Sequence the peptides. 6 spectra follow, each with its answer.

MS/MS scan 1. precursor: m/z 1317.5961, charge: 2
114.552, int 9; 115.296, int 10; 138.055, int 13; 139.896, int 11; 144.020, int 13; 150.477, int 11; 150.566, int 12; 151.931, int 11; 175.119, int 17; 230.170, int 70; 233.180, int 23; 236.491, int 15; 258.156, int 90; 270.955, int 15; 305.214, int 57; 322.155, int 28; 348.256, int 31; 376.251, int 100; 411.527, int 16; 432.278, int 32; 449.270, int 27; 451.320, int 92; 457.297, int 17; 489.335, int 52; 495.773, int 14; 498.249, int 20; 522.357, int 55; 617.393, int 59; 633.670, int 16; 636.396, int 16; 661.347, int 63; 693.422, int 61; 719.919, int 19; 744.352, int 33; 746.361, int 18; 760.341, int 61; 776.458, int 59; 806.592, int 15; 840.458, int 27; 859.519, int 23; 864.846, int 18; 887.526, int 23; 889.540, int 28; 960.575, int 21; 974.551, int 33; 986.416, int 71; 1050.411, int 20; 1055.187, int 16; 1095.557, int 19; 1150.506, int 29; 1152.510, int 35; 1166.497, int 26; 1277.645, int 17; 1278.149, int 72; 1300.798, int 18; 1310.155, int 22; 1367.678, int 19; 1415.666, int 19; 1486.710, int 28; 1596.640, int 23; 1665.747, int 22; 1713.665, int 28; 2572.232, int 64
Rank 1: [+304.2071]-ALQLEDGSFC[+45.9877]AVPEGSENDM[+15.9949]R (prob. 0.90)
Fragment assignments:
114.552, int 9 ?; 115.296, int 10 ?; 138.055, int 13 ?; 139.896, int 11 ?; 144.020, int 13 ?; 150.477, int 11 ?; 150.566, int 12 ?; 151.931, int 11 ?; 175.119, int 17 y1+; 230.170, int 70 ?; 233.180, int 23 ?; 236.491, int 15 ?; 258.156, int 90 y2-CH4SO+; 270.955, int 15 ?; 305.214, int 57 intact tag; 322.155, int 28 y2+; 348.256, int 31 a1+; 376.251, int 100 b1+; 411.527, int 16 ?; 432.278, int 32 ?; 449.270, int 27 ?; 451.320, int 92 ?; 457.297, int 17 ?; 489.335, int 52 b2+; 495.773, int 14 ?; 498.249, int 20 ?; 522.357, int 55 ?; 617.393, int 59 b3+; 633.670, int 16 ?; 636.396, int 16 ?; 661.347, int 63 ?; 693.422, int 61 ?; 719.919, int 19 ?; 744.352, int 33 ?; 746.361, int 18 ?; 760.341, int 61 ?; 776.458, int 59 ?; 806.592, int 15 ?; 840.458, int 27 ?; 859.519, int 23 b5+; 864.846, int 18 ?; 887.526, int 23 ?; 889.540, int 28 ?; 960.575, int 21 ?; 974.551, int 33 b6+; 986.416, int 71 y9-CH4SO+; 1050.411, int 20 y9+; 1055.187, int 16 ?; 1095.557, int 19 ?; 1150.506, int 29 ?; 1152.510, int 35 ?; 1166.497, int 26 ?; 1277.645, int 17 ?; 1278.149, int 72 ?; 1300.798, int 18 ?; 1310.155, int 22 ?; 1367.678, int 19 ?; 1415.666, int 19 ?; 1486.710, int 28 ?; 1596.640, int 23 y15-CH4SO+; 1665.747, int 22 ?; 1713.665, int 28 ?; 2572.232, int 64 ?

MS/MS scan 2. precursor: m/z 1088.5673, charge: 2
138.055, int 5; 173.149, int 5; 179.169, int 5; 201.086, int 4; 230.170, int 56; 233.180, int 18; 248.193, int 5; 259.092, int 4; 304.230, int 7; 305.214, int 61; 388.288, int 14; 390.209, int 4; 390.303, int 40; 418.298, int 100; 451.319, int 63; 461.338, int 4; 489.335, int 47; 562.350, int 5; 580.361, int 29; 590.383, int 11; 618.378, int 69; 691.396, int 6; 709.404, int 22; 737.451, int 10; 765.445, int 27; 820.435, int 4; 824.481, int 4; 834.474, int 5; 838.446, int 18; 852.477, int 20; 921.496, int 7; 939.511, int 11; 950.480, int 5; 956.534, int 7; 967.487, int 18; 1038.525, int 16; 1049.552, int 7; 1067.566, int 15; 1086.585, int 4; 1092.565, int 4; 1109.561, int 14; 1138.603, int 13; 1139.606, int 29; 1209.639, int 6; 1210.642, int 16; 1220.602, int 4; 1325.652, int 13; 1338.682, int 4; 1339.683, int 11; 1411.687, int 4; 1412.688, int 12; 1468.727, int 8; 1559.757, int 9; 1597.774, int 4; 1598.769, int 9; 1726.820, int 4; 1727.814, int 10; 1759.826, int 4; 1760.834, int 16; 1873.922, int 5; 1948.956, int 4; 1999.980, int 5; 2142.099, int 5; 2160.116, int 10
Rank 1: (tmtpro)-LAEFSSQAAEEEEK(tmtpro) (prob. 0.99)
Fragment assignments:
138.055, int 5 ?; 173.149, int 5 ?; 179.169, int 5 ?; 201.086, int 4 int AE; 230.170, int 56 ?; 233.180, int 18 ?; 248.193, int 5 ?; 259.092, int 4 int EE; 304.230, int 7 ?; 305.214, int 61 intact tag; 388.288, int 14 ?; 390.209, int 4 ?; 390.303, int 40 a1+; 418.298, int 100 b1+; 451.319, int 63 y1+; 461.338, int 4 a2+; 489.335, int 47 b2+; 562.350, int 5 y2-H2O+; 580.361, int 29 y2+; 590.383, int 11 a3+; 618.378, int 69 b3+; 691.396, int 6 y3-H2O+; 709.404, int 22 y3+; 737.451, int 10 a4+; 765.445, int 27 b4+; 820.435, int 4 y4-H2O+; 824.481, int 4 a5+; 834.474, int 5 b5-H2O+; 838.446, int 18 y4+; 852.477, int 20 b5+; 921.496, int 7 b6-H2O+; 939.511, int 11 b6+; 950.480, int 5 ?; 956.534, int 7 ?; 967.487, int 18 y5+; 1038.525, int 16 y6+; 1049.552, int 7 b7-H2O+; 1067.566, int 15 b7+; 1086.585, int 4 ?; 1092.565, int 4 ?; 1109.561, int 14 y7+; 1138.603, int 13 b8+; 1139.606, int 29 ?; 1209.639, int 6 b9+; 1210.642, int 16 ?; 1220.602, int 4 y8-NH3+; 1325.652, int 13 ?; 1338.682, int 4 b10+; 1339.683, int 11 ?; 1411.687, int 4 y10+; 1412.688, int 12 ?; 1468.727, int 8 ?; 1559.757, int 9 ?; 1597.774, int 4 ?; 1598.769, int 9 ?; 1726.820, int 4 ?; 1727.814, int 10 ?; 1759.826, int 4 ?; 1760.834, int 16 ?; 1873.922, int 5 ?; 1948.956, int 4 ?; 1999.980, int 5 ?; 2142.099, int 5 ?; 2160.116, int 10 ?

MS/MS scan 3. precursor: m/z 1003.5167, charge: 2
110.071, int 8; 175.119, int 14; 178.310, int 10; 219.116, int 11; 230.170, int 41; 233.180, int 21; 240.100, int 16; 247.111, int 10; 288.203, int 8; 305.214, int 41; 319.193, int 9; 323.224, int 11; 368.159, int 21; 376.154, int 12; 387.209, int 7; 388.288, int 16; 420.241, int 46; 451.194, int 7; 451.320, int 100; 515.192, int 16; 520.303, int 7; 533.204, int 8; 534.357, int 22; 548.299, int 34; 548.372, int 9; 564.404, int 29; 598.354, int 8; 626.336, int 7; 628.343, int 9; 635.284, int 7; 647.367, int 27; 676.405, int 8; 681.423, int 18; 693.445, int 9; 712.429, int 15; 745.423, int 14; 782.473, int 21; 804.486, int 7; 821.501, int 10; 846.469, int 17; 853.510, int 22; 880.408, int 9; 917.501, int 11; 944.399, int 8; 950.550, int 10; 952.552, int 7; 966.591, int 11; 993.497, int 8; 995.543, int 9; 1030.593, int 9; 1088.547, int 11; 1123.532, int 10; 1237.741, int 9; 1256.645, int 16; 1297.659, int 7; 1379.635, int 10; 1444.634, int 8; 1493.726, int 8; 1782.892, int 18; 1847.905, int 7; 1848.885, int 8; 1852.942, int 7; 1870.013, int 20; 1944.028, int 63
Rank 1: [+304.2071]-DQVM[+15.9949]C[+45.9877]IEQEIK[+304.2071] (prob. 0.90)
Fragment assignments:
110.071, int 8 ?; 175.119, int 14 ?; 178.310, int 10 ?; 219.116, int 11 ?; 230.170, int 41 ?; 233.180, int 21 ?; 240.100, int 16 ?; 247.111, int 10 ?; 288.203, int 8 ?; 305.214, int 41 intact tag; 319.193, int 9 ?; 323.224, int 11 ?; 368.159, int 21 ?; 376.154, int 12 ?; 387.209, int 7 ?; 388.288, int 16 ?; 420.241, int 46 b1+; 451.194, int 7 ?; 451.320, int 100 y1+; 515.192, int 16 ?; 520.303, int 7 a2+; 533.204, int 8 ?; 534.357, int 22 ?; 548.299, int 34 b2+; 548.372, int 9 ?; 564.404, int 29 y2+; 598.354, int 8 ?; 626.336, int 7 ?; 628.343, int 9 ?; 635.284, int 7 ?; 647.367, int 27 b3+; 676.405, int 8 ?; 681.423, int 18 ?; 693.445, int 9 y3+; 712.429, int 15 ?; 745.423, int 14 ?; 782.473, int 21 ?; 804.486, int 7 ?; 821.501, int 10 y4+; 846.469, int 17 ?; 853.510, int 22 ?; 880.408, int 9 ?; 917.501, int 11 ?; 944.399, int 8 ?; 950.550, int 10 y5+; 952.552, int 7 ?; 966.591, int 11 ?; 993.497, int 8 ?; 995.543, int 9 ?; 1030.593, int 9 ?; 1088.547, int 11 ?; 1123.532, int 10 ?; 1237.741, int 9 ?; 1256.645, int 16 ?; 1297.659, int 7 ?; 1379.635, int 10 ?; 1444.634, int 8 ?; 1493.726, int 8 ?; 1782.892, int 18 ?; 1847.905, int 7 ?; 1848.885, int 8 ?; 1852.942, int 7 ?; 1870.013, int 20 ?; 1944.028, int 63 ?

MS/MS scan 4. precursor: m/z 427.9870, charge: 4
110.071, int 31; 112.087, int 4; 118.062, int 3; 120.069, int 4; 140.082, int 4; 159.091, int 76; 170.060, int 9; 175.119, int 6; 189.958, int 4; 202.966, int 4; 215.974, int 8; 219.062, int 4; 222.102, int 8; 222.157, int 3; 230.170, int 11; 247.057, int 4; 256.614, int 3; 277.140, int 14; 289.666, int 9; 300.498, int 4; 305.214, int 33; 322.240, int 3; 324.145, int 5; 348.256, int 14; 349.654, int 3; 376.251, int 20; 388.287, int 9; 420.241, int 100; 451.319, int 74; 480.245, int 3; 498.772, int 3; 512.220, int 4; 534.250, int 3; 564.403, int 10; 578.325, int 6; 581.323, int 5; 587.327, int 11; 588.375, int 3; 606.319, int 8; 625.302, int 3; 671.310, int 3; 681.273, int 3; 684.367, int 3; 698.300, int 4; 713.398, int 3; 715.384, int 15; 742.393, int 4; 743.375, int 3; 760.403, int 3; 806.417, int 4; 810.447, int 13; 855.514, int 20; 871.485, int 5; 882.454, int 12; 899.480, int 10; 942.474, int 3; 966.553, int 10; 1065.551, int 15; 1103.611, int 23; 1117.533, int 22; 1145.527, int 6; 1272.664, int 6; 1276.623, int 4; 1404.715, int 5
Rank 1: [+304.2071]-DWHRPC[+45.9877]LK[+304.2071] (prob. 0.90)
Fragment assignments:
110.071, int 31 H immonium; 112.087, int 4 R-NH3 immonium; 118.062, int 3 ?; 120.069, int 4 ?; 140.082, int 4 ?; 159.091, int 76 W immonium; 170.060, int 9 ?; 175.119, int 6 ?; 189.958, int 4 ?; 202.966, int 4 ?; 215.974, int 8 ?; 219.062, int 4 int PC[+45.9877]-CO; 222.102, int 8 ?; 222.157, int 3 ?; 230.170, int 11 ?; 247.057, int 4 int PC[+45.9877]; 256.614, int 3 ?; 277.140, int 14 ?; 289.666, int 9 ?; 300.498, int 4 b4+++; 305.214, int 33 intact tag; 322.240, int 3 ?; 324.145, int 5 int WH; 348.256, int 14 ?; 349.654, int 3 ?; 376.251, int 20 ?; 388.287, int 9 ?; 420.241, int 100 b1+; 451.319, int 74 y1+; 480.245, int 3 int WHR; 498.772, int 3 b5++; 512.220, int 4 ?; 534.250, int 3 ?; 564.403, int 10 y2+; 578.325, int 6 a2+; 581.323, int 5 ?; 587.327, int 11 ?; 588.375, int 3 ?; 606.319, int 8 b2+; 625.302, int 3 ?; 671.310, int 3 ?; 681.273, int 3 ?; 684.367, int 3 ?; 698.300, int 4 ?; 713.398, int 3 y3+; 715.384, int 15 a3+; 742.393, int 4 ?; 743.375, int 3 b3+; 760.403, int 3 ?; 806.417, int 4 ?; 810.447, int 13 y4+; 855.514, int 20 ?; 871.485, int 5 a4+; 882.454, int 12 b4-NH3+; 899.480, int 10 b4+; 942.474, int 3 ?; 966.553, int 10 y5+; 1065.551, int 15 ?; 1103.611, int 23 y6+; 1117.533, int 22 a6+; 1145.527, int 6 b6+; 1272.664, int 6 y7-NH3+; 1276.623, int 4 ?; 1404.715, int 5 ?

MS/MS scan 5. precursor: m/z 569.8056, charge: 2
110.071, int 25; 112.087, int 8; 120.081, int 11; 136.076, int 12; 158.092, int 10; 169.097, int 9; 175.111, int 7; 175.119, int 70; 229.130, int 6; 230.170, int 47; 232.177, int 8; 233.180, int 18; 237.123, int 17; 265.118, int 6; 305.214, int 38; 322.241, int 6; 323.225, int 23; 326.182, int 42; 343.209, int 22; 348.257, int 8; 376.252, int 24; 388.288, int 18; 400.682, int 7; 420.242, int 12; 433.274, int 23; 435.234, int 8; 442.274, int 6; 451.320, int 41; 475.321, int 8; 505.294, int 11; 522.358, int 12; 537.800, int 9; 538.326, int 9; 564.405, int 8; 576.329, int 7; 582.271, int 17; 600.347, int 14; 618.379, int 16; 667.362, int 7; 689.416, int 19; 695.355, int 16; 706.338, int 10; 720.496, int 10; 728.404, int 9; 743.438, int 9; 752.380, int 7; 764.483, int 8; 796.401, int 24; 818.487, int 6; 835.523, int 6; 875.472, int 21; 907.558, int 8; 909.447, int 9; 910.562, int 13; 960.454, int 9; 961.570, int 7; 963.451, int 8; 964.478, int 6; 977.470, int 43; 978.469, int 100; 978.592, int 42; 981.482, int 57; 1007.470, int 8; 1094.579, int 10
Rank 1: [+304.2071]-QC[+45.9877]LTPAR (prob. 0.90)
Fragment assignments:
110.071, int 25 ?; 112.087, int 8 R-NH3 immonium; 120.081, int 11 ?; 136.076, int 12 ?; 158.092, int 10 y1-NH3+; 169.097, int 9 ?; 175.111, int 7 ?; 175.119, int 70 y1+; 229.130, int 6 y2-NH3+; 230.170, int 47 ?; 232.177, int 8 ?; 233.180, int 18 ?; 237.123, int 17 ?; 265.118, int 6 ?; 305.214, int 38 intact tag; 322.241, int 6 ?; 323.225, int 23 ?; 326.182, int 42 y3-NH3+; 343.209, int 22 y3+; 348.257, int 8 ?; 376.252, int 24 ?; 388.288, int 18 ?; 400.682, int 7 ?; 420.242, int 12 ?; 433.274, int 23 b1+; 435.234, int 8 ?; 442.274, int 6 ?; 451.320, int 41 ?; 475.321, int 8 ?; 505.294, int 11 ?; 522.358, int 12 ?; 537.800, int 9 ?; 538.326, int 9 ?; 564.405, int 8 ?; 576.329, int 7 ?; 582.271, int 17 b2+; 600.347, int 14 ?; 618.379, int 16 ?; 667.362, int 7 a3+; 689.416, int 19 ?; 695.355, int 16 b3+; 706.338, int 10 y6+; 720.496, int 10 ?; 728.404, int 9 ?; 743.438, int 9 ?; 752.380, int 7 ?; 764.483, int 8 ?; 796.401, int 24 b4+; 818.487, int 6 ?; 835.523, int 6 ?; 875.472, int 21 ?; 907.558, int 8 ?; 909.447, int 9 ?; 910.562, int 13 ?; 960.454, int 9 ?; 961.570, int 7 ?; 963.451, int 8 ?; 964.478, int 6 ?; 977.470, int 43 ?; 978.469, int 100 ?; 978.592, int 42 ?; 981.482, int 57 ?; 1007.470, int 8 ?; 1094.579, int 10 ?

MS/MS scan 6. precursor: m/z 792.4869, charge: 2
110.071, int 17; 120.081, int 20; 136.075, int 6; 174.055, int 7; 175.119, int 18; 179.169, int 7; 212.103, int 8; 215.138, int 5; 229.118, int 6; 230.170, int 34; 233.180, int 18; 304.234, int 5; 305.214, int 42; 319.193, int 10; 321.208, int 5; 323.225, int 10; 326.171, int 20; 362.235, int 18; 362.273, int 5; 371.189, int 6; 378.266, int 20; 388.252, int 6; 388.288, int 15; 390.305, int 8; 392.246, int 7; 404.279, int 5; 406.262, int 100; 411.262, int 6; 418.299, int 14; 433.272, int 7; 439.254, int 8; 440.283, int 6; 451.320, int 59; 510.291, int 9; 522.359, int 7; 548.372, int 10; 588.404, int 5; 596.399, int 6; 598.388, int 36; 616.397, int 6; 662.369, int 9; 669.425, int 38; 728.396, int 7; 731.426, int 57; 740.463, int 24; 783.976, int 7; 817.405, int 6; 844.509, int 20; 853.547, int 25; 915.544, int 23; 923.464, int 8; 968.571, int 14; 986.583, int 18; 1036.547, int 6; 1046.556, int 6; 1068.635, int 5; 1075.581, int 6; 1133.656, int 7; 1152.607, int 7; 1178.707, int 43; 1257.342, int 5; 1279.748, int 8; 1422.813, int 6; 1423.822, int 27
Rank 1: (tmtpro)-TPLDLAAFK(tmtpro) (prob. 0.99)
Fragment assignments:
110.071, int 17 ?; 120.081, int 20 F immonium; 136.075, int 6 ?; 174.055, int 7 ?; 175.119, int 18 ?; 179.169, int 7 ?; 212.103, int 8 ?; 215.138, int 5 ?; 229.118, int 6 int LD; 230.170, int 34 ?; 233.180, int 18 ?; 304.234, int 5 ?; 305.214, int 42 intact tag; 319.193, int 10 ?; 321.208, int 5 ?; 323.225, int 10 ?; 326.171, int 20 int PLD; 362.235, int 18 ?; 362.273, int 5 ?; 371.189, int 6 int DLAA; 378.266, int 20 a1+; 388.252, int 6 ?; 388.288, int 15 ?; 390.305, int 8 ?; 392.246, int 7 ?; 404.279, int 5 ?; 406.262, int 100 b1+; 411.262, int 6 ?; 418.299, int 14 ?; 433.272, int 7 ?; 439.254, int 8 int PLDL; 440.283, int 6 ?; 451.320, int 59 y1+; 510.291, int 9 int PLDLA; 522.359, int 7 ?; 548.372, int 10 ?; 588.404, int 5 a3+; 596.399, int 6 ?; 598.388, int 36 y2+; 616.397, int 6 b3+; 662.369, int 9 ?; 669.425, int 38 y3+; 728.396, int 7 ?; 731.426, int 57 b4+; 740.463, int 24 y4+; 783.976, int 7 p-NH3++; 817.405, int 6 ?; 844.509, int 20 b5+; 853.547, int 25 y5+; 915.544, int 23 b6+; 923.464, int 8 ?; 968.571, int 14 y6+; 986.583, int 18 b7+; 1036.547, int 6 ?; 1046.556, int 6 ?; 1068.635, int 5 ?; 1075.581, int 6 ?; 1133.656, int 7 b8+; 1152.607, int 7 ?; 1178.707, int 43 y8+; 1257.342, int 5 ?; 1279.748, int 8 ?; 1422.813, int 6 ?; 1423.822, int 27 ?

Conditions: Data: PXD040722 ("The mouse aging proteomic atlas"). Species: Mus musculus. Digestion was done with trypsin. Measured on Orbitrap Fusion Lumos.